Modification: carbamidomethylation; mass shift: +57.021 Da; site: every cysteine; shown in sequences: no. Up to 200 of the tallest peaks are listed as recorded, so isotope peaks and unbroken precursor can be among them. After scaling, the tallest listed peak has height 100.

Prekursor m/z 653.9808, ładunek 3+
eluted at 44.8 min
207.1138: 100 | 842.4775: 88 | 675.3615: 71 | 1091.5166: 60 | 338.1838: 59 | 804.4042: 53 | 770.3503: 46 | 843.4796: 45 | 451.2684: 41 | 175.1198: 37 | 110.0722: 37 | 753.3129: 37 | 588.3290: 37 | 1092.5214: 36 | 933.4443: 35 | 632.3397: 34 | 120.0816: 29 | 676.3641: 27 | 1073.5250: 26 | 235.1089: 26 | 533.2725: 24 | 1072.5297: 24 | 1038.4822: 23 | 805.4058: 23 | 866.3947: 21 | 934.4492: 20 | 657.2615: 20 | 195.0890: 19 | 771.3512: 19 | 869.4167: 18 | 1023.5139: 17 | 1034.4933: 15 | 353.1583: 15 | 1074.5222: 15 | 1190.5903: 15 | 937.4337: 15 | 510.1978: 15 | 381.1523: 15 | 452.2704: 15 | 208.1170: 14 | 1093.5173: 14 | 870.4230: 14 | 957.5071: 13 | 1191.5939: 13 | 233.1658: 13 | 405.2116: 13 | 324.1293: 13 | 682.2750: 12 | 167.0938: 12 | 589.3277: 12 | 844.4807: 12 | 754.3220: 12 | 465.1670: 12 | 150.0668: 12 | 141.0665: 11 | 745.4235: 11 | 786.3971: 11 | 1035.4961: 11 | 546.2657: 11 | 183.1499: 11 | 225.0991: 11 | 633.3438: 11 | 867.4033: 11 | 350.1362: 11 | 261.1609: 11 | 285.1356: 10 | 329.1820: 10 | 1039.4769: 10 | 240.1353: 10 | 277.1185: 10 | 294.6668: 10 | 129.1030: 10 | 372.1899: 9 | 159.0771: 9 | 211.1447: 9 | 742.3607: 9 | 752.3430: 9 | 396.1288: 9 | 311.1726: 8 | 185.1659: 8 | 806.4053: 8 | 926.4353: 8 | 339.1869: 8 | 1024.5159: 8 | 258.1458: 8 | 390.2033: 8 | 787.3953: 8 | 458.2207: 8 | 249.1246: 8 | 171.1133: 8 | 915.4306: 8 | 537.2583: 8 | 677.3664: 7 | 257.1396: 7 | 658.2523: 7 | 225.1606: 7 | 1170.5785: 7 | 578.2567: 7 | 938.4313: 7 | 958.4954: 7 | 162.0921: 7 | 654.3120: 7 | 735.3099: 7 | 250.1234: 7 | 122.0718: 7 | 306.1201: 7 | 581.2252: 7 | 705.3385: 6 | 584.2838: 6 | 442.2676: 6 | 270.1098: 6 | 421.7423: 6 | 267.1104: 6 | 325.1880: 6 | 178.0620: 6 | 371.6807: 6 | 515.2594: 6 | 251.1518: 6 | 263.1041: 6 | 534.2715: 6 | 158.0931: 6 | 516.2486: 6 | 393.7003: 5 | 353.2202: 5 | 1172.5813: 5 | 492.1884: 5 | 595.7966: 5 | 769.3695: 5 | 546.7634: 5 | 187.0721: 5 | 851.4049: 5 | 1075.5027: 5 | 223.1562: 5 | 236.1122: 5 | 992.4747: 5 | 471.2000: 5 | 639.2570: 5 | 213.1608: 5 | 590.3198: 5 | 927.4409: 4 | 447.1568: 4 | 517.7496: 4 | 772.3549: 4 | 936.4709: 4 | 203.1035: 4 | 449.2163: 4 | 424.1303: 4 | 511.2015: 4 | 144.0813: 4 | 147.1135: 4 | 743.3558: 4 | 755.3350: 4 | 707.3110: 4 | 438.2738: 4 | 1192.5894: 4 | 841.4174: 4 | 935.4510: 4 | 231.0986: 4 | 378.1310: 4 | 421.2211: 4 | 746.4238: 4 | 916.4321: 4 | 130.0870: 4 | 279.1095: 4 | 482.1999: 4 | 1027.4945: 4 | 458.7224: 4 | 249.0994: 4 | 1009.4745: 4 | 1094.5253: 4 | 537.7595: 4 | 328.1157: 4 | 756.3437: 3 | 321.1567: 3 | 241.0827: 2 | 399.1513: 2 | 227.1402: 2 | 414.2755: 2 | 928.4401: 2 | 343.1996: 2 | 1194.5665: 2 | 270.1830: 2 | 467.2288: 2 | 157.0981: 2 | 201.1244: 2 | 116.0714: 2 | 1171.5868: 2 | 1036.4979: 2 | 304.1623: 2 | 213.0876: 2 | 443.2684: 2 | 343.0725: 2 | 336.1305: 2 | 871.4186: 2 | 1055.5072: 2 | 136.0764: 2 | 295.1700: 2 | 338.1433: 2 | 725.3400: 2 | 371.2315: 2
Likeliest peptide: GEGHQ[+0.9840]FLVGTEESHIYR
P(correct): 99%
PTMs: deamidation on Q5 | Formula: C86H126N24O29 | Calculated mass: 1958.9123 Da | Mass error: +4.2 ppm | Explained intensity: 55% | Cleavages seen: 14 of 16 | Measured neutral mass: 1958.921 Da | Order not fixed by the main ion series: G1-E2, G3-H4
Peak labels: 110.0722 [imm. H]; 120.0816 [imm. F]; 129.1030 [VG-CO internal]; 136.0764 [imm. Y]; 157.0981 [VG internal]; 158.0931 [y1-NH3]; 159.0771 [a2]; 167.0938 [GH-CO internal]; 175.1198 [y1]; 185.1659 [LV-CO internal]; 187.0721 [b2]; 195.0890 [GH internal]; 203.1035 [TE-CO internal]; 213.0876 [TE-H2O internal]; 213.1608 [LV internal]; 223.1562 [HI-CO internal]; 225.0991 [SH internal]; 231.0986 [TE internal]; 233.1658 [FL-CO internal]; 240.1353 [VGT-H2O internal]; 249.1246 [Q[+0.9840]F-CO internal]; 251.1518 [HI internal]; 258.1458 [VGT internal]; 261.1609 [FL internal]; 267.1104 [HQ[+0.9840] internal]; 270.1830 [LVG internal]; 277.1185 [Q[+0.9840]F internal]; 294.6668 [y4 2+]; 295.1700 [y4 2+ M+1]; 306.1201 [EGH-H2O internal]; 321.1567 [y2-NH3]; 324.1293 [EGH internal]; 329.1820 [y5-H2O 2+]; 338.1838 [y2]; 339.1869 [y2 M+1]; 353.1583 [a4]; 371.2315 [LVGT internal]; 381.1523 [b4]; 390.2033 [Q[+0.9840]FL internal]; 393.7003 [y6-H2O 2+]; 451.2684 [y3]; 452.2704 [y3 M+1]; 458.2207 [y7-H2O 2+]; 458.7224 [y7-H2O 2+ M+1]; 467.2288 [y7 2+]; 471.2000 [GHQ[+0.9840]F internal]; 482.1999 [a5]; 492.1884 [b5-H2O]; 510.1978 [b5]; 511.2015 [b5 M+1]; 517.7496 [y8 2+]; 537.2583 [y9-H2O 2+]; 537.7595 [y9-H2O 2+ M+1]; 546.2657 [y9 2+]; 546.7634 [y9 2+ M+1]; 588.3290 [y4]; 589.3277 [y4 M+1]; 595.7966 [y10 2+]; 639.2570 [b6-H2O]; 657.2615 [b6]; 675.3615 [y5]; 676.3641 [y5 M+1]; 677.3664 [y5 M+2]; 752.3430 [b7-H2O]; 755.3350 [b14 2+]; 770.3503 [b7]; 771.3512 [b7 M+1]; 772.3549 [b7 M+2]; 786.3971 [y6-H2O]; 787.3953 [y6-H2O M+1]; 804.4042 [y6]; 805.4058 [y6 M+1]; 806.4053 [y6 M+2]; 851.4049 [b8-H2O]; 869.4167 [b8]; 870.4230 [b8 M+1]; 871.4186 [b8 M+2]; 915.4306 [y7-H2O]; 916.4321 [y7-H2O M+1]; 926.4353 [b9]; 927.4409 [b9 M+1]; 928.4401 [b9 M+2]; 933.4443 [y7]; 934.4492 [y7 M+1]; 935.4510 [y7 M+2]; 1009.4745 [b10-H2O]; 1027.4945 [b10]; 1034.4933 [y8]; 1035.4961 [y8 M+1]; 1036.4979 [y8 M+2]; 1091.5166 [y9]; 1092.5214 [y9 M+1]; 1093.5173 [y9 M+2]; 1094.5253 [y9 M+3]; 1172.5813 [y10-H2O]; 1190.5903 [y10]; 1191.5939 [y10 M+1]; 1192.5894 [y10 M+2]

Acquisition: The sample was taken from Homo sapiens. Digestion was done with trypsin. Fragmentation was done with HCD.